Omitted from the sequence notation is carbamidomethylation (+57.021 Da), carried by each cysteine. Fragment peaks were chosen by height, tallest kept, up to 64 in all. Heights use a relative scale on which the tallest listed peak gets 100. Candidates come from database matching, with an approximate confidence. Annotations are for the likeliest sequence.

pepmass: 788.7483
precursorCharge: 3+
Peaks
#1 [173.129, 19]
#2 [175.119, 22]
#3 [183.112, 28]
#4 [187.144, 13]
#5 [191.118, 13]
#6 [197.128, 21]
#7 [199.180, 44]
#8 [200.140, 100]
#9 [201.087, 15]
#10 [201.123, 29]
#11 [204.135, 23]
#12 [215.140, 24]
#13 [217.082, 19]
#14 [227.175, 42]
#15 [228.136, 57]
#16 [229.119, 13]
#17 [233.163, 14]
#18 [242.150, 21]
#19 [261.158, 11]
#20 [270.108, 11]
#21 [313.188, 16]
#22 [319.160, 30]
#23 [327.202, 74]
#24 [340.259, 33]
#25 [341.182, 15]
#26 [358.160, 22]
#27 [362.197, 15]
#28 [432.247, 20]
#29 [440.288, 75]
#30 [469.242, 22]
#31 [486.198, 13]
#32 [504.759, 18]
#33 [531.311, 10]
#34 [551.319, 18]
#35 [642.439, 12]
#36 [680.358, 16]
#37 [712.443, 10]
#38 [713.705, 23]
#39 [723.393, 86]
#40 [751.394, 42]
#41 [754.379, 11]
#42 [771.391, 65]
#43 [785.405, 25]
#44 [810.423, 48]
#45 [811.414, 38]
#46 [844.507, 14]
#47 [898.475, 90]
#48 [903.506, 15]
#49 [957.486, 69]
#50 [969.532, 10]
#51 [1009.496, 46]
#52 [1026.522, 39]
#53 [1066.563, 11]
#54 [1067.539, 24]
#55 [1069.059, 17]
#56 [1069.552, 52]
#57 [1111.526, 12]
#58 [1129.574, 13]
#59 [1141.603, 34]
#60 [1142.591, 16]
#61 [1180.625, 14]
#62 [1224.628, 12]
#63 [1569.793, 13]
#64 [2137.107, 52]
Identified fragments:
- y1 +R, 175.119
- y7, 723.393
- y7^2+, 362.197
- y8 +S, 810.423
- y9 +F, 957.486
- y11 +AL, 1141.603
- y15, 1569.793
- y15^2+, 785.405
- y21, 2137.107
- y21^2+, 1069.059
- b2 +NL, 228.136
- b5 +PSG, 469.242
- a2, 200.140
- VQV internal, 327.202
- PSGV internal, 341.182
- DLE internal, 358.160
Peptide matches:
  NLPSGVQVADLEALFSPHGSLGR | 0.90
Formula: C104H166N30O33 | Calculated mass: 2363.2234 Da | Mass error: -0.1 ppm | Intensity explained: 36% | Bonds covered: 8 of 22 | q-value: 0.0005 | From protein: Probable RNA-binding protein 19 (rbm19, F1QF98) | Organism: Danio rerio | Stretches of unproven order: N1-L2, P3-G5, V6-V8, A9-E12, A13-L14, P17-G22

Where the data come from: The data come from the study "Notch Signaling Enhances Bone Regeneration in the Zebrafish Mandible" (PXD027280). In terms of species, the sample is from Danio rerio. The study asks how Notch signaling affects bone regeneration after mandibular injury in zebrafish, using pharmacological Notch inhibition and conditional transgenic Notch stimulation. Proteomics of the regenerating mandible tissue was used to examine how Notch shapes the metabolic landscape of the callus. Conditions of this sample: material: regenerating mandible tissue. For digestion, trypsin was used. Instrument for these spectra: Q Exactive HF. Fragment m/z values are singly charged equivalents where a charge could be assigned, and as recorded otherwise.